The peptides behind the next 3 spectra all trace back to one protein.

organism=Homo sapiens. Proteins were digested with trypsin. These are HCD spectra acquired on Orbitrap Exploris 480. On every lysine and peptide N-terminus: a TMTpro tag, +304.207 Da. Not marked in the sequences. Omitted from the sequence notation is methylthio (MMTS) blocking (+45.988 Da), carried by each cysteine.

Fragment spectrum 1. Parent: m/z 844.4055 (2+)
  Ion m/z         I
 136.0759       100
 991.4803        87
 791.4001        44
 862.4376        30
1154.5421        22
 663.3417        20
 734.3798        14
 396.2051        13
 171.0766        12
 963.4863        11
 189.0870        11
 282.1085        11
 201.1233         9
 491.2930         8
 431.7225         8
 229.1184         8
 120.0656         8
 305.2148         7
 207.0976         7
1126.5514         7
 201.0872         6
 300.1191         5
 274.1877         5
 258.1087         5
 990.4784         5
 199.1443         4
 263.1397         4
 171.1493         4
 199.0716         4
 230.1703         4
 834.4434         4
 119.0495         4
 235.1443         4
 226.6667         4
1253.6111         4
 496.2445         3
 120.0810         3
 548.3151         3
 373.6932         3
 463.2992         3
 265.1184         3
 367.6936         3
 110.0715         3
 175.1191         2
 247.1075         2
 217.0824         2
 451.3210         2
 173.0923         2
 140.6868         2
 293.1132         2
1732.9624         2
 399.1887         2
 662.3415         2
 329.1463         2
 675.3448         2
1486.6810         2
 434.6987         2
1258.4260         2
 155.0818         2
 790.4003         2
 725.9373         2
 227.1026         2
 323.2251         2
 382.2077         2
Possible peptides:
* WGDAGAEYVVEST: 0.99
Fragment assignments:
120.0656	y1
136.0759	imm(Y)
171.1493	int VV-CO
173.0923	int AE-CO
189.0870	y2-H2O
199.0716	int ES-H2O
199.1443	int VV
201.0872	int AE
201.1233	int VE-CO
207.0976	y2
217.0824	int ES
229.1184	int VE
235.1443	int YV-CO
258.1087	int GAE
263.1397	int YV
265.1184	int EY-CO
293.1132	int EY
305.2148	intact tag
329.1463	int AGAE
463.2992	a1
491.2930	b1
548.3151	b2
663.3417	b3
734.3798	b4
791.4001	b5
834.4434	a6
862.4376	b6
963.4863	a7
991.4803	b7
1126.5514	a8
1154.5421	b8
1253.6111	b9

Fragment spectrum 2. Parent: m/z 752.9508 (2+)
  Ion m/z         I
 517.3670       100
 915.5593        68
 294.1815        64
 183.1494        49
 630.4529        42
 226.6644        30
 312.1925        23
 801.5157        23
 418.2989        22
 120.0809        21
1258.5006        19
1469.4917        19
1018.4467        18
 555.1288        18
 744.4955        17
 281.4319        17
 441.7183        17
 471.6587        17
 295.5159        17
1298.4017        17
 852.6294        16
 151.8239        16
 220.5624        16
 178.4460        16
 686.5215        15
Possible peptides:
* LVINGNPITIF: 0.99
Fragment assignments:
120.0809	imm(F)
294.1815	int PIT-H2O
312.1925	int PIT
418.2989	b1
517.3670	b2
630.4529	b3
744.4955	b4
801.5157	b5
915.5593	b6

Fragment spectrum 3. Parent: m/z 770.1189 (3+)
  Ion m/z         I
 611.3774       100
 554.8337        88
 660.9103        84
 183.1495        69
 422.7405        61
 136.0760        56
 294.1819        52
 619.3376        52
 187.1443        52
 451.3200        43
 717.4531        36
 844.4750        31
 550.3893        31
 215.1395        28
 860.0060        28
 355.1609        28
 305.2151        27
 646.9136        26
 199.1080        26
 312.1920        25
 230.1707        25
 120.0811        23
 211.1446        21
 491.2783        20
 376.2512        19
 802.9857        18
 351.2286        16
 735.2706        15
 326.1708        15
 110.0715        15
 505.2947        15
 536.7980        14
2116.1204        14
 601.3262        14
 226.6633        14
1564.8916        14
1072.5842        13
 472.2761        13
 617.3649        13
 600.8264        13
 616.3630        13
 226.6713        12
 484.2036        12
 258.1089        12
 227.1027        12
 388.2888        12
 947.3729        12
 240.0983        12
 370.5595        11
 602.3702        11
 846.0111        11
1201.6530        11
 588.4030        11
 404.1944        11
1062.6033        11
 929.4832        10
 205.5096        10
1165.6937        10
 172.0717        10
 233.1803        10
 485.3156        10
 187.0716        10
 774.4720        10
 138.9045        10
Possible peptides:
* AENGKLVINGNPITIF: 0.99
Fragment assignments:
120.0811	imm(F)
294.1819	int PIT-H2O
305.2151	intact tag
312.1920	int PIT
376.2512	b1
505.2947	b2
554.8337	b5(2+)
601.3262	b3-H2O
602.3702	b6-H2O(2+)
611.3774	b6(2+)
619.3376	b3
660.9103	b7(2+)
717.4531	b8(2+)
774.4720	b9(2+)
802.9857	b10(2+)
860.0060	b11(2+)

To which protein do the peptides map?
Glyceraldehyde-3-phosphate dehydrogenase (GAPDH, P04406).

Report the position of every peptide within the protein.
AENGKLVINGNPITIF (62-77), LVINGNPITIF (67-77), WGDAGAEYVVEST (87-99).

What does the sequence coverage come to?
9% (29 of 335 residues).